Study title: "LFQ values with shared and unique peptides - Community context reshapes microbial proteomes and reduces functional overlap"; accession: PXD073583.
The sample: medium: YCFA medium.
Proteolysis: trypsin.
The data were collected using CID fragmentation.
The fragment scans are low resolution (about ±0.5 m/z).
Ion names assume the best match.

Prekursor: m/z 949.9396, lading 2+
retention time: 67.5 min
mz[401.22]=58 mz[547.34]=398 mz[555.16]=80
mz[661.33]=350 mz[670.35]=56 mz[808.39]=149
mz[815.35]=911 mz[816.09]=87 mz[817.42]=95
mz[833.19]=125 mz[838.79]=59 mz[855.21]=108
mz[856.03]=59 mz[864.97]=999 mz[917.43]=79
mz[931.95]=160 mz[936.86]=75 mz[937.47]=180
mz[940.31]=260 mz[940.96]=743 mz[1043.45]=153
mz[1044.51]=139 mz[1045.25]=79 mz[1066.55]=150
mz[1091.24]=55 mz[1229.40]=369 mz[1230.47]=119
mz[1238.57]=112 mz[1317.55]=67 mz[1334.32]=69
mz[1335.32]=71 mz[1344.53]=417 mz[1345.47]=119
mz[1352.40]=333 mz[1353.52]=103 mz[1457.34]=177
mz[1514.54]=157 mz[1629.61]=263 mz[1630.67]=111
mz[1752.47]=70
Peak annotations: 547.34 -> y5 | 661.33 -> y6 +N | 808.39 -> y7 +F | 937.47 -> y8 +E | 1066.55 -> y9 +E | 1229.40 -> y10 +Y | 1344.53 -> y11 +D | 1457.34 -> y12 +I | 1514.54 -> y13 +G | 1629.61 -> y14 +N[Deamidated] | 864.97 -> y15++ +V | 555.16 -> b6 | 670.35 -> b7 +D | 833.19 -> b8 +Y | 1091.24 -> b10 +EE | 1238.57 -> b11 +F | 1352.40 -> b12 +N | 1334.32 -> b12-H2O | 1335.32 -> b12-NH3 | 815.35 -> y14++ or b8-H2O | 940.96 -> precursor-H2O++ | 1230.47 -> y10 isotope | 1345.47 -> y11 isotope | 1353.52 -> b12 isotope | 1630.67 -> y14 isotope
Suggested sequence: GIVN[Deamidated]GIDYEEFNPSTDK, 98%
Modifications: deamidation on N4 | Chemical formula: C83H123N19O32 | Calculated mass: 1897.8582 Da | Explained intensity: 81% | Protein match: Glycogen synthase (glgA, A0A1M5X2V7) | Precursor neutral mass: 1897.865 Da | Order not fixed by the main ion series: G1-I2, P13-K17